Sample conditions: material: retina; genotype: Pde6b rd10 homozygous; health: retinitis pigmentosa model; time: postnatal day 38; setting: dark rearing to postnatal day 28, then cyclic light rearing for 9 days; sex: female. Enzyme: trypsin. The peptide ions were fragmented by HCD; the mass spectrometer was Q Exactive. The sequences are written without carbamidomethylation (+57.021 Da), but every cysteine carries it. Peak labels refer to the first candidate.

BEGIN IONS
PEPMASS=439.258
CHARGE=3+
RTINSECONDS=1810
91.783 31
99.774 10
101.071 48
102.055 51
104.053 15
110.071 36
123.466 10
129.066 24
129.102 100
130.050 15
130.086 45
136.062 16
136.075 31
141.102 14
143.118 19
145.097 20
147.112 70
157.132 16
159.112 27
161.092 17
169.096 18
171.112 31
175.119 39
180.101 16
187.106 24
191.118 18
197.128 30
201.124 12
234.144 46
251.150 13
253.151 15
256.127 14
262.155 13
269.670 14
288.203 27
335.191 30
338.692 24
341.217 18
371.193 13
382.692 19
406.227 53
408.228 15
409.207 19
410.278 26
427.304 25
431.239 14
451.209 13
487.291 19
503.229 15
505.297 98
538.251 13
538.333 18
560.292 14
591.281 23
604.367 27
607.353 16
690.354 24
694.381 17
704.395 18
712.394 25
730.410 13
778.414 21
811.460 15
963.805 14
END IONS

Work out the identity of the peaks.
y1-H2O (129.102), y5 (505.297), y1 (147.112), y4 (406.227), imm. Q (101.071), y2 (234.144), y1-NH3 (130.086), y3 (335.191), b4-NH3++ (197.128), y6 (604.367), b4 (410.278), b7 (712.394), b5 (538.333), b7-H2O (694.381), b6-H2O (607.353), b8 (811.460), y5++ (253.151), b5++ (269.670)

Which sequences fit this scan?
1) KPALQSSVVATSK | 99%

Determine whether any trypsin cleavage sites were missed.
It has none.

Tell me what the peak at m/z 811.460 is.
m/z 811.460 is labelled b8, which refers to the first 8 residues (KPALQSSV), charge 1+.

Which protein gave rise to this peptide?
Pinin (Pnn, O35691), residues 109 to 121.